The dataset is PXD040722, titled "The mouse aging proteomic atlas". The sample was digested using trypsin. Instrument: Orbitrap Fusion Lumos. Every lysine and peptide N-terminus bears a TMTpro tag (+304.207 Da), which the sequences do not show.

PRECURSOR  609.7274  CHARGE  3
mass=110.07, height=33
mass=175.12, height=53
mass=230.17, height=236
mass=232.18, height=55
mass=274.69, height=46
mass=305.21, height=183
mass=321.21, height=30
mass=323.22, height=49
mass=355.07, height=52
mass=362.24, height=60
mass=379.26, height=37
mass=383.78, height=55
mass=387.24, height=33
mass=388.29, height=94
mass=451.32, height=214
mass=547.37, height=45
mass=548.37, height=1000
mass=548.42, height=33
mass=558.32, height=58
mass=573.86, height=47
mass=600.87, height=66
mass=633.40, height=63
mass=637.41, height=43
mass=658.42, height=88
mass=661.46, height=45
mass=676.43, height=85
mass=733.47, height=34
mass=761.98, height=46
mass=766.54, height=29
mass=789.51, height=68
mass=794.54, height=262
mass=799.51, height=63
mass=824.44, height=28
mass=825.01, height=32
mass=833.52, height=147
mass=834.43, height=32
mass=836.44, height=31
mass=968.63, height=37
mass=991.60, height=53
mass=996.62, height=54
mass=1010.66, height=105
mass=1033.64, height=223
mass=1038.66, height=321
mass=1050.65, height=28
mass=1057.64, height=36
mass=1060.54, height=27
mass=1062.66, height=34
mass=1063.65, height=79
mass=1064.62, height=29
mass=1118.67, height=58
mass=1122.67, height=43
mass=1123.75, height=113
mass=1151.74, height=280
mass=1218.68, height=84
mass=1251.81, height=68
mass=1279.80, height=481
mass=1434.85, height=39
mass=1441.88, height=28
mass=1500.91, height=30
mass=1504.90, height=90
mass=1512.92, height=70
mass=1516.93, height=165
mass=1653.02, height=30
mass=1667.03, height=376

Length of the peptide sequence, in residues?
Number of residues: 8.

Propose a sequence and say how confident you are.
GKPFIQPK
Estimated confidence: firm

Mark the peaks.
451.32,y1 +K
548.37,y2 +P
274.69,y2^2+
676.43,y3 +Q
789.51,y4 +I
1033.64,y6 +PF
733.47,y7^2+ +K
362.24,b1 +G
794.54,b2 +K
1038.66,b4 +PF
1151.74,b5 +I
1279.80,b6 +Q
658.42,y3-H2O
766.54,a2
1010.66,a4
1123.75,a5
1251.81,a6
305.21,whole tag

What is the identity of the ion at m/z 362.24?
The identity of the m/z 362.24 peak is b1: the first residue (G), charge 1+.

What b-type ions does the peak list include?
b1, b2, b4, b5 and b6.

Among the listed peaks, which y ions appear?
y1, y2, y3, y4, y6 and y7.

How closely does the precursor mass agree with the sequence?
Compared with the calculated m/z (609.7273), the error amounts to +0.2 ppm.